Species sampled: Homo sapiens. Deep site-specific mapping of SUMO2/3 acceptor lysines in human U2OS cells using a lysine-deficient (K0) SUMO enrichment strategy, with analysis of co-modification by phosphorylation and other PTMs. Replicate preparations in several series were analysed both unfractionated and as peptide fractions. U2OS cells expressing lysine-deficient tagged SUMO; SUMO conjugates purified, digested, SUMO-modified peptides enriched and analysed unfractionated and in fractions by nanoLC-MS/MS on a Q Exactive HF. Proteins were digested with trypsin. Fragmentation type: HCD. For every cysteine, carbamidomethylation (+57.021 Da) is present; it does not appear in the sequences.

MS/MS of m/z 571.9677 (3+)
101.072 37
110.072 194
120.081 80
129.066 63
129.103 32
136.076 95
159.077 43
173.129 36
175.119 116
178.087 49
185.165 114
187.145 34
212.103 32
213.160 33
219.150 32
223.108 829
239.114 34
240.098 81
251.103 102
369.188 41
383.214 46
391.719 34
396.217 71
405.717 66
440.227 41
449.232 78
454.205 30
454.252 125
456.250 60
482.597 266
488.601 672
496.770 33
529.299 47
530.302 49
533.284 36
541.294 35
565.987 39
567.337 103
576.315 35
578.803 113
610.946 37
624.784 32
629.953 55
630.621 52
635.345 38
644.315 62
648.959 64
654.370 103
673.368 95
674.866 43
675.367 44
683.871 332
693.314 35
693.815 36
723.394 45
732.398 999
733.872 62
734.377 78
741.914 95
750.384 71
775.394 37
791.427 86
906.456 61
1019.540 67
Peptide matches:
* SYPPLHLDHSLAAHR 0.99
Formula: C77H116N24O21
Intensity explained: 67%
Precursor neutral mass: 1712.881 Da
Order not fixed by the main ion series: S1-Y2, A13-H14
Matched peaks: 175.119 is y1; 383.214 is y3; 454.252 is y4; 567.337 is y5; 654.370 is y6; 791.427 is y7; 396.217 is y7++; 906.456 is y8; 1019.540 is y9; 578.803 is y10++; 635.345 is y11++; 683.871 is y12++; 456.250 is y12+++; 732.398 is y13++; 488.601 is y13+++; 251.103 is b2; 674.866 is y12-H2O++; 723.394 is y13-H2O++; 223.108 is a2; 576.315 is int(PLHLD); 673.368 is int(PPLHLD); 110.072 is imm(H); 136.076 is imm(Y); 675.367 is y12-H2O++ isotope